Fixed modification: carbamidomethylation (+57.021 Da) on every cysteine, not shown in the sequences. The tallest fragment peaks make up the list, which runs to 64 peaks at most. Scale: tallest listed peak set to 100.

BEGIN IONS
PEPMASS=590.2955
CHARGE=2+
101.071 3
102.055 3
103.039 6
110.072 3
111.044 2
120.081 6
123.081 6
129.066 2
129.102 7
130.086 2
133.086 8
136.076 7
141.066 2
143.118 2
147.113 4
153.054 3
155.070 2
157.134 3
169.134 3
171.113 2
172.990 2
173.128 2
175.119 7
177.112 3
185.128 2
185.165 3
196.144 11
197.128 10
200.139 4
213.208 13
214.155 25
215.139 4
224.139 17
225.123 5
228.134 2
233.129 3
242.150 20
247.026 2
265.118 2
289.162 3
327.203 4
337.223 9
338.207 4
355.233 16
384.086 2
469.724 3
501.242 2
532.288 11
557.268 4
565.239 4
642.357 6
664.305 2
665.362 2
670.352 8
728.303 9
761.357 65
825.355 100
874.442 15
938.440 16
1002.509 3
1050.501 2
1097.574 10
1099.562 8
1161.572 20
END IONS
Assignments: 101.071 a_1 | 102.055 E immonium | 136.076 Y immonium | 175.119 y_1 | 214.155 a_2 | 224.139 b_2-H2O | 225.123 b_2-NH3 | 242.150 b_2 | 289.162 y_2 | 337.223 b_3-H2O | 338.207 b_3-NH3 | 355.233 b_3 | 469.724 y_7++ | 501.242 y_4-CH4SO | 565.239 y_4 | 664.305 y_5-CH4SO | 728.303 y_5 | 761.357 y_6-CH4SO | 825.355 y_6 | 874.442 y_7-CH4SO | 938.440 y_7
Likeliest peptide: QLLPYM(+15.99)ENR
P(correct): 99%
Alternative assignments: none close
Elemental formula: C51H82N14O16S; Calculated monoisotopic mass: 1178.5754 Da; Error: +0.9 ppm; Intensity explained: 62%; Bond coverage: 6 of 8; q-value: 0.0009; Protein match: Dehydrogenase/reductase SDR family member 2, mitochondrial (DHRS2, Q13268); Organism: Homo sapiens; Observed mass: 1178.576 Da; Specificity: one end was not made by the enzyme

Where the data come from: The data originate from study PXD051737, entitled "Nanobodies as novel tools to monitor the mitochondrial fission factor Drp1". The sample material stems from Homo sapiens. Recorded for this sample: strain: U2OS; material: cell lysate pull-down (bound fraction); extract: nanotrap immunoprecipitation. Cleaved with trypsin. Acquisition instrument: Q Exactive HF. Processing: isotope clusters collapsed and converted to charge 1; other peaks left as measured.